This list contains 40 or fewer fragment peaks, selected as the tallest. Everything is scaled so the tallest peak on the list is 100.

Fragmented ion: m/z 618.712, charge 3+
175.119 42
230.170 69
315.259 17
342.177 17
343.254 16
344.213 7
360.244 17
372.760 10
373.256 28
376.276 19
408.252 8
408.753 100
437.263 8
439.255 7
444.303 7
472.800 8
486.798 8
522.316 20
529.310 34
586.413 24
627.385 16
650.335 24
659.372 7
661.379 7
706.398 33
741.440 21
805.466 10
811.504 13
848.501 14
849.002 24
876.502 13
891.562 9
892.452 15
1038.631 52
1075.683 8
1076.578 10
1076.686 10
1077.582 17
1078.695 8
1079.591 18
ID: (tmt)-NK(tmt)N(deam)GVAPIIDVVR
How sure: near certain, 99%
Mods: a TMT 6/10/11-plex tag on the N-terminus, a TMT 6/10/11-plex tag on K2 and deamidation on N3
Share of listed intensity explained: 49%
Bond coverage: 8 of 12
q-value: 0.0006
Observed mass: 1853.114 Da
Residues whose order the peaks leave open: K2-N3, P7-I8, I9-D10
Peak assignments:
175.12 → y1
230.17 → cleaved tag
344.21 → b1
373.26 → y3
408.75 → b3^2+
437.26 → b4^2+
439.26 → internal PIID
486.80 → b5^2+
522.32 → b6^2+
627.39 → b8^2+
741.44 → b10^2+
811.50 → y7
1038.63 → y10

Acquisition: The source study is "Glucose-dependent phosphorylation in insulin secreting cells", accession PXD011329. The biological source of the sample is Rattus norvegicus. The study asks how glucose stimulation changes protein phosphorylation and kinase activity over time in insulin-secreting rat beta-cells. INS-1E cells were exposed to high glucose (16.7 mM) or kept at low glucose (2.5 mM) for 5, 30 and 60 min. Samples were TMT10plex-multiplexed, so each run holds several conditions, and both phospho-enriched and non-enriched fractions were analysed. RIPA lysis, TCEP reduction, iodoacetamide alkylation, methanol/chloroform precipitation, trypsin/LysC digestion, TMT10plex labelling and pooling, TiO2 phosphopeptide enrichment; nano RP-LC MS/MS on an LTQ Orbitrap Elite with C18 PepMap columns. Sample details: strain: INS-1E; material: cell lysate; medium: Krebs-Ringer bicarbonate HEPES buffer; multiplexed conditions: high glucose 16.7 mM and low glucose 2.5 mM at 5, 30 and 60 min. For digestion, trypsin was used. Mass spectrometer used: LTQ Orbitrap Elite.